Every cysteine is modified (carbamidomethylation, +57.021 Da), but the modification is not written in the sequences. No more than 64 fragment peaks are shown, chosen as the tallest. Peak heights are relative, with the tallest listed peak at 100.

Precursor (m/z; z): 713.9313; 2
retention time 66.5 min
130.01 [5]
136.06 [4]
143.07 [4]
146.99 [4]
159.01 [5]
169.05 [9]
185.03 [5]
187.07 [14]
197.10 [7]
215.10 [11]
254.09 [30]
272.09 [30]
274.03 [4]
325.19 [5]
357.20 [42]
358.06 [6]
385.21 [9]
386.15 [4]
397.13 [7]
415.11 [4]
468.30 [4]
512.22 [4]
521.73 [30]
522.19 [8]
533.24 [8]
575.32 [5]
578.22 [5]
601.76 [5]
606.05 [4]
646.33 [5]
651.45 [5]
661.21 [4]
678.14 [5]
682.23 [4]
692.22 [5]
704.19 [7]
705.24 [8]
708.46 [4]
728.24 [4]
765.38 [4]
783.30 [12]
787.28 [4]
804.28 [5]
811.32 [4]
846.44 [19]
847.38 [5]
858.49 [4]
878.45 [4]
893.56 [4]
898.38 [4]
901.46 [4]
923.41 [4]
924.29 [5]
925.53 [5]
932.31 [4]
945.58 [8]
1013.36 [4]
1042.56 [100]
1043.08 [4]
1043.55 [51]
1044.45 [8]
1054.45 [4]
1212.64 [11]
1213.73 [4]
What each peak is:
130.01  y1-NH3
146.99  y1
187.07  a2
197.10  b2-H2O
215.10  b2
254.09  b3-H2O
272.09  b3
357.20  a4
385.21  b4
521.73  y10++
533.24  y5
646.33  y6
846.44  y8
847.38  y8 isotope
945.58  y9
1042.56  y10
1212.64  y12
1213.73  y12 isotope
Match: ITGLPVSIISDAIK, almost certain, 99%
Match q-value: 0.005; Observed mass: 1425.848 Da

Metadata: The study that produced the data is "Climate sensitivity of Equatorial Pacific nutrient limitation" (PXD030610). Experimental condition: organism: marine plankton community; material: filtered near-surface seawater particles. The protein sample was treated with trypsin for digestion. MS used: Orbitrap Fusion. Expect fragment mass errors of up to 0.5 m/z.